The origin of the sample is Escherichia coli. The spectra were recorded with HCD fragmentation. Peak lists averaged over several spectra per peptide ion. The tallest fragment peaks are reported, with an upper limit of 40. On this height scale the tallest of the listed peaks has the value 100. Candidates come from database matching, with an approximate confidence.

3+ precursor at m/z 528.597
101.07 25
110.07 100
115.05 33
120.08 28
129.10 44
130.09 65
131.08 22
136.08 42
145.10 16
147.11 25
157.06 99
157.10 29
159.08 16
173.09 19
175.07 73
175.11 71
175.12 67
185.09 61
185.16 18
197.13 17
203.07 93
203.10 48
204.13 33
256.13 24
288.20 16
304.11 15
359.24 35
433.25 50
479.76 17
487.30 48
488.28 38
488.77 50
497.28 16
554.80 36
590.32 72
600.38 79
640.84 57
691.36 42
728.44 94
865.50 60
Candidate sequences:
1. SDTTADQHQLQALR (99%)
PTMs: none
Chemical formula: C64H106N22O25
Explained intensity: 69%
Cleavages seen: 12 of 13
Peak identities: 101.07 [imm Q], 110.07 [imm H], 145.10 [internal-TA-CO], 173.09 [internal-TA], 175.07 [a2], 175.11 [internal-TT-CO], 175.12 [y1], 185.09 [internal-TT-H2O], 203.07 [b2], 203.10 [internal-TT], 288.20 [y2], 304.11 [b3], 359.24 [y3], 433.25 [y7++], 487.30 [y4], 488.77 [y8-NH3++], 497.28 [y8++], 554.80 [y9++], 590.32 [y10++], 600.38 [y5], 640.84 [y11++], 691.36 [y12++], 728.44 [y6], 865.50 [y7]